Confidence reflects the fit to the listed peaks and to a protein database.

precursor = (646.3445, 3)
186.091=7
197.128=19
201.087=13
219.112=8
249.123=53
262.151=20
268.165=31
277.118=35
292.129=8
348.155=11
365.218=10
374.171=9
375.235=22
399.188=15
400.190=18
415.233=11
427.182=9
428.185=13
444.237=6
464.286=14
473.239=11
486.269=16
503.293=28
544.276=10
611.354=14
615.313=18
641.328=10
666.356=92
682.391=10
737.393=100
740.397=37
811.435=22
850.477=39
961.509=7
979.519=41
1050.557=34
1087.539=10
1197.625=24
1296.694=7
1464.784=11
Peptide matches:
1. FEPVPAVFAELAYQLSR [confident, 99%]
PTMs: none
Elemental formula: C92H137N21O25
Monoisotopic mass: 1936.0094 Da
Precursor error: +1.1 ppm
Share of listed intensity explained: 87%
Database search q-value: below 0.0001
Observed mass: 1936.012 Da
Residues the ladder does not order: F1-E2, P5-A6, S16-R17
Labelled peaks: y2 at 262.151, y3 at 375.235, y4 at 503.293, y5 at 666.356, y6 at 737.393, y7 at 850.477, y8 at 979.519, y9 at 1050.557, y10 at 1197.625, y11 at 1296.694, y13 at 1464.784, b2 at 277.118, b3 at 374.171, b4 at 473.239, b6 at 641.328, b7 at 740.397, b10 at 1087.539, y4-NH3 at 486.269, y8-H2O at 961.509, a2 at 249.123, int(PV) at 197.128, int(AE) at 201.087, int(FA) at 219.112, int(VPA) at 268.165, int(YQ) at 292.129, int(FAE) at 348.155, int(PVPA) at 365.218, int(PAVF) at 415.233, int(PVPAV) at 464.286, int(PVPAVF) at 611.354, int(PAVFAE) at 615.313

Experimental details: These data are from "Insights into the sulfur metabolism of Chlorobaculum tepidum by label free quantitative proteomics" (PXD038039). Derived from Chlorobaculum tepidum TLS. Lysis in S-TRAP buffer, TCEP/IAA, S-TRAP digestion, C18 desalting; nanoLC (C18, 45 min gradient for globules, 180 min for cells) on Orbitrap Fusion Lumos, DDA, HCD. The sample: material: whole cell lysate; time: 20 hours post incubation. Digestion enzyme: trypsin. Fragmentation technique: HCD.